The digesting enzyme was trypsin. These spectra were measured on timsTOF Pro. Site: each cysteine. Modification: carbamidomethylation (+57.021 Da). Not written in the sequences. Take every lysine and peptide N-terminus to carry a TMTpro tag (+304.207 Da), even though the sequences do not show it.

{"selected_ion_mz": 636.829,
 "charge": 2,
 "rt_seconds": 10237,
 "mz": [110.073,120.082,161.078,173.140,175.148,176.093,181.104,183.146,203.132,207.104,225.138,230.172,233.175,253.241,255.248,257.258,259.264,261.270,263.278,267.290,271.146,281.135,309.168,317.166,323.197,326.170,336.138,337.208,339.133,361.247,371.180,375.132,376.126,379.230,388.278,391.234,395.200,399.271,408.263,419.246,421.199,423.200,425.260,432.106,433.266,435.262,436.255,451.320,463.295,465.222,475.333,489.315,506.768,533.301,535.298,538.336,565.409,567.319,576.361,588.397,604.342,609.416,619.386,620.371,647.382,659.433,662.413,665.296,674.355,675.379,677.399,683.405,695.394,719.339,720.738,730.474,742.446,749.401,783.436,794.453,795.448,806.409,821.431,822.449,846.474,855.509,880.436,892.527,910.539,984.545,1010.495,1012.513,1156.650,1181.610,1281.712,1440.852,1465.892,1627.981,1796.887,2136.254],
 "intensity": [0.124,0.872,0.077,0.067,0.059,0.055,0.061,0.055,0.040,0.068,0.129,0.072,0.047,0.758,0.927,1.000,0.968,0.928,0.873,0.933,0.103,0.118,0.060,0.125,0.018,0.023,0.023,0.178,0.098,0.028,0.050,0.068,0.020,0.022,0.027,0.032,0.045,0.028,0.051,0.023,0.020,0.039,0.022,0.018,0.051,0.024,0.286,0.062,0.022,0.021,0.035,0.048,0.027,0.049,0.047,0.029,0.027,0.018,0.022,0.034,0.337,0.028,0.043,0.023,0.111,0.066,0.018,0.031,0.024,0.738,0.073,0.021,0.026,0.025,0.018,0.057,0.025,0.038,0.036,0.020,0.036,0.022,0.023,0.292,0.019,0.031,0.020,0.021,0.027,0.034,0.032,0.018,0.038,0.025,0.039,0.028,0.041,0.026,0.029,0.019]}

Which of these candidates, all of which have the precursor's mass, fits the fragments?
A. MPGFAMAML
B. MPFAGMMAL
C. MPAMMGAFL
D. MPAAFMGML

Answer: D

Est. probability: 95%
What each peak is:
120.08	F immonium
336.14	internal FMG
408.26	a1
436.26	b1
533.30	b2
576.36	a3
604.34	b3
647.38	a4
675.38	b4
794.45	a5
822.45	b5
1010.50	b7